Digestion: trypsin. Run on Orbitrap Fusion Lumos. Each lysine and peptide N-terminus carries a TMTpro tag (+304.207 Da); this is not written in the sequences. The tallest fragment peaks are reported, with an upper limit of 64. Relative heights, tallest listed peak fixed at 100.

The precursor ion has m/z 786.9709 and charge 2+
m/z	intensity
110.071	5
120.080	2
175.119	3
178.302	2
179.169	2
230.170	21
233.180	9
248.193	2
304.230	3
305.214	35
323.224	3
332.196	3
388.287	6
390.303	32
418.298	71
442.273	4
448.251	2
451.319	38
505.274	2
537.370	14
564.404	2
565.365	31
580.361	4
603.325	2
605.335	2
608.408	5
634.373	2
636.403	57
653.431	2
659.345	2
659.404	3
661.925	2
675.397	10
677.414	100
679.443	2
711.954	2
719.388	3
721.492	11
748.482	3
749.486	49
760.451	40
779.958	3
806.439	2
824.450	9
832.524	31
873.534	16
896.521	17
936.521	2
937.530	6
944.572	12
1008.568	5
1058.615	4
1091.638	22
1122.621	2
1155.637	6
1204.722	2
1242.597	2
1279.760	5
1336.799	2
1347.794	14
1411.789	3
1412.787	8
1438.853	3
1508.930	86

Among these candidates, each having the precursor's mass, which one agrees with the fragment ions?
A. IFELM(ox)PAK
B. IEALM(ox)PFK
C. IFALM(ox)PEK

IFALM(ox)PEK, choice C. Number of matched b and y ions: 6 for A, 4 for B and 13 for C.

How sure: 99%
Peaks accounted for: 120.080 immonium F | 305.214 intact tag | 332.196 internal FAL | 390.303 a1 | 418.298 b1 | 451.319 y1 | 537.370 a2 | 565.365 b2 | 580.361 y2 | 608.408 a3 | 636.403 b3 | 659.404 y3-H2O | 677.414 y3 | 721.492 a4 | 749.486 b4 | 760.451 y4-CH4SO | 806.439 y4-H2O | 824.450 y4 | 832.524 b5-CH4SO | 873.534 y5-CH4SO | 896.521 b5 | 937.530 y5 | 944.572 y6-CH4SO | 1008.568 y6 | 1058.615 b7-CH4SO | 1091.638 y7-CH4SO | 1122.621 b7 | 1155.637 y7